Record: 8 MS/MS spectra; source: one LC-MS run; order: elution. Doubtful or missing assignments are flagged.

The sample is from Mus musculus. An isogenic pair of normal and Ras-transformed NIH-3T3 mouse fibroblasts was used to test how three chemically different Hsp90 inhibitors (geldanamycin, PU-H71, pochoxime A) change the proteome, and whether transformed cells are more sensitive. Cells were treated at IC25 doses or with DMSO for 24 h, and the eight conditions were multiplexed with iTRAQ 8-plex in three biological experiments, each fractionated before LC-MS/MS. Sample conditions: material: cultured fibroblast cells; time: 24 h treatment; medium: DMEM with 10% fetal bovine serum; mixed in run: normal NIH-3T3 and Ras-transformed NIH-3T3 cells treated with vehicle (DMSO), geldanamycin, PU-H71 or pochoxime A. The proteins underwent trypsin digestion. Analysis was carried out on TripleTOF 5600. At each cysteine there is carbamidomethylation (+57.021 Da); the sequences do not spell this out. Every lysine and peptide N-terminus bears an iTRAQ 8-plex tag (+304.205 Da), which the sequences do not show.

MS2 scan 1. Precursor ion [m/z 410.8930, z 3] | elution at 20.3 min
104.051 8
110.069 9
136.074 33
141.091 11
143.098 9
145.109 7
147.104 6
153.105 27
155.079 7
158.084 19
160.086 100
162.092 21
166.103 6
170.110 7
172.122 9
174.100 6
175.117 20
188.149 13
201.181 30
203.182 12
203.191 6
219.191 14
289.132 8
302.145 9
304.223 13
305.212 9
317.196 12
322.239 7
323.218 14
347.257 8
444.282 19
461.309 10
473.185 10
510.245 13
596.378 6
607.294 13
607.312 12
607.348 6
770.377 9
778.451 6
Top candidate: RYPGFMR - secure
Protein: Serrate RNA effector molecule homolog (Srrt, Q99MR6) | Position in protein: 442-448
Interpreted peaks: {"y1 +R": 175.117, "y4 +GFM": 510.245, "y5 +P": 607.294, "b1 +R": 461.309, "b4 +YPG": 778.451, "y2-NH3": 289.132, "b2-NH3": 607.348, "a2": 596.378, "PGF internal": 302.145, "M immonium": 104.051, "Y immonium": 136.074, "tag ion": 305.212}

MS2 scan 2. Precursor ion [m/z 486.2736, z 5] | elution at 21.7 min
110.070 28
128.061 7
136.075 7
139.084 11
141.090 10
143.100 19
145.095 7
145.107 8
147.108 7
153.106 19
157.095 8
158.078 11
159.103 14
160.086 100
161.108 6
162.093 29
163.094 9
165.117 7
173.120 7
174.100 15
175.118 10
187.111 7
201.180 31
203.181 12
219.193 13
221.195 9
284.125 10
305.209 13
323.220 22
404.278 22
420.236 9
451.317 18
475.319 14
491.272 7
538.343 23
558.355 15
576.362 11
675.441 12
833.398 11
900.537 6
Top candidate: VATVPQHATSGPGPADVSK - probable
Protein: Filamin-A (Flna, Q8BTM8) | Position in protein: 2541-2559
Interpreted peaks: {"y1 +K": 451.317, "y2 +S": 538.343, "b1 +V": 404.278, "b2 +A": 475.319, "b3 +T": 576.362, "b4 +V": 675.441, "b6 +PQ": 900.537, "b3-H2O": 558.355, "PAD internal": 284.125, "H immonium": 110.070, "tag ion": 305.209}

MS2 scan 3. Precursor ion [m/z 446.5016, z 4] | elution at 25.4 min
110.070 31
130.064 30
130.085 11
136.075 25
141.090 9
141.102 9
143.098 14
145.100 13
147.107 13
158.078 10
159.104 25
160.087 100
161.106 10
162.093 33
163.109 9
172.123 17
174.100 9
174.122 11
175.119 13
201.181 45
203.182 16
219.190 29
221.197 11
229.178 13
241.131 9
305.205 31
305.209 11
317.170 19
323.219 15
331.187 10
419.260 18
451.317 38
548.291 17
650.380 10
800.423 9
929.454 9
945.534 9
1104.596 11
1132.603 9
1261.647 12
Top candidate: NEIREWEAK - probable
Protein: Sorting nexin-2 (Snx2, Q9CWK8) | Position in protein: 448-456
Interpreted peaks: {"y1 +K": 451.317, "b1 +N": 419.260, "b2 +E": 548.291, "b6": 1132.603, "b7 +E": 1261.647, "y6-H2O": 1104.596}

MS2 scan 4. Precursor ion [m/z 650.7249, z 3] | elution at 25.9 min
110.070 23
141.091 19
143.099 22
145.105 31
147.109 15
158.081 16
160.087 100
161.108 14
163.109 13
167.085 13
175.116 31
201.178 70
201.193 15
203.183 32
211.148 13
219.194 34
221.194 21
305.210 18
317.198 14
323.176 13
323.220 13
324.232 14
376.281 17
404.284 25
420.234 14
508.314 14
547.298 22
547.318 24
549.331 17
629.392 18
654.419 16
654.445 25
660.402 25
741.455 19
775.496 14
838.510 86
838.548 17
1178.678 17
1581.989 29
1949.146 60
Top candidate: VM[+15.9949]EKPSPLLVGR - probable
Interpreted peaks: {"y1 +R": 175.116, "y6": 654.419, "y7 +S": 741.455, "y8 +P": 838.510, "b1 +V": 404.284, "a1": 376.281, "p-CH4SO³⁺": 629.392, "tag ion": 305.210}

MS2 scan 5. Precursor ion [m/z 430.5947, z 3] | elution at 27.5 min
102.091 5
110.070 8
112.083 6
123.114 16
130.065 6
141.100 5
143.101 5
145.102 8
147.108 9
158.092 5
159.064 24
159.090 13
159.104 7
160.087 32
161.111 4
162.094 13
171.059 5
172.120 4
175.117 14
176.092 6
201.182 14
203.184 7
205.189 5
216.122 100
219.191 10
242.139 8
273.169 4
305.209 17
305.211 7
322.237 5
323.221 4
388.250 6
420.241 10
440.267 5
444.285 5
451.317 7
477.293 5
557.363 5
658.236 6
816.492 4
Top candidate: RLQNLWR - probable
Protein: Transcription elongation factor SPT5 (Supt5h, O55201) | Position in protein: 122-128
Interpreted peaks: {"y1 +R": 175.117, "b4": 816.492, "y1-NH3": 158.092, "b2-NH3": 557.363, "W immonium": 159.090, "tag ion": 305.211}

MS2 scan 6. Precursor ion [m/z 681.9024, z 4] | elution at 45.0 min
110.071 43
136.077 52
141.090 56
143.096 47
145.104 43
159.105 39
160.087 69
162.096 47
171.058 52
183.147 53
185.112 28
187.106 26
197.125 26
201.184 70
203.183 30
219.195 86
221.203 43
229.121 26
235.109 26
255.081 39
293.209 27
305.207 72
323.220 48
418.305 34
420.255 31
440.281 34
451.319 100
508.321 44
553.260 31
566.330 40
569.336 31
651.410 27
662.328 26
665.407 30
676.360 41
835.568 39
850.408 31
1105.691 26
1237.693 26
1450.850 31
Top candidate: DGLKDVVDALQSPLVDK - probable
Protein: Acyl-coenzyme A thioesterase 1 (Acot1, O55137) | Position in protein: 287-303
Interpreted peaks: {"y1 +K": 451.319, "y3 +VD": 665.407, "b5²⁺": 569.336, "b8 +VVD": 1450.850}

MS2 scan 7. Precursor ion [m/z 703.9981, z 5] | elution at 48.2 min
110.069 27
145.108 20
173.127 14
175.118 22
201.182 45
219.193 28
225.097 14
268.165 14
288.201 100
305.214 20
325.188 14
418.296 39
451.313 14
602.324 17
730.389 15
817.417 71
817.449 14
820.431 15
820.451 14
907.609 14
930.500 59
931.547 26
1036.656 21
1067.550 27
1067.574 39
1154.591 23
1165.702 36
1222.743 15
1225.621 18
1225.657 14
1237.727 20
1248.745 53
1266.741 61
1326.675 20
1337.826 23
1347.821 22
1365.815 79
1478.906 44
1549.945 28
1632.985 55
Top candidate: LGKEETVLATVQALQTASHLSQQADLR - secure
Protein: Dolichyl-diphosphooligosaccharide--protein glycosyltransferase subunit 2 (Rpn2, Q9DBG6) | Position in protein: 152-178
Interpreted peaks: {"y1 +R": 175.118, "y2 +L": 288.201, "y5 +QAD": 602.324, "y6 +Q": 730.389, "y7 +S": 817.417, "y8 +L": 930.500, "y9 +H": 1067.550, "y10 +S": 1154.591, "y11 +A": 1225.621, "y12 +T": 1326.675, "b1 +L": 418.296, "b3 +GK": 907.609, "b4 +E": 1036.656, "b5 +E": 1165.702, "b6 +T": 1266.741, "b7 +V": 1365.815, "b8 +L": 1478.906, "b9 +A": 1549.945, "y20-NH3²⁺": 1067.574, "b6-H2O": 1248.745, "b7-H2O": 1347.821, "b10-H2O": 1632.985, "a7": 1337.826, "SH internal": 225.097, "H immonium": 110.069, "tag ion": 305.214}

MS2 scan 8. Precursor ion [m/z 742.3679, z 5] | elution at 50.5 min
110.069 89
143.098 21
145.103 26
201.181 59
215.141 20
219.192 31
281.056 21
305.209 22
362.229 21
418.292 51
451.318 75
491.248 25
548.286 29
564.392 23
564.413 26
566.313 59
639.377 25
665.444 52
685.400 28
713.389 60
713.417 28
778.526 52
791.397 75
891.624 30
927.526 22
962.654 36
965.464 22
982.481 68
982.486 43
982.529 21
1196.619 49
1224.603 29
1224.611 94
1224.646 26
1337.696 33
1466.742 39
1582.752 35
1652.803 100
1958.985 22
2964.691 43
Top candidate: GFGFITFEDEQSVDQAVNMHFHDIMGK - uncertain
Interpreted peaks: {"y1 +K": 451.318, "y3 +MG": 639.377, "b1 +G": 362.229, "b3 +FG": 566.313, "b4 +F": 713.389, "b6 +IT": 927.526, "y14-NH3²⁺": 965.464, "ITFE internal": 491.248, "H immonium": 110.069, "tag ion": 305.209}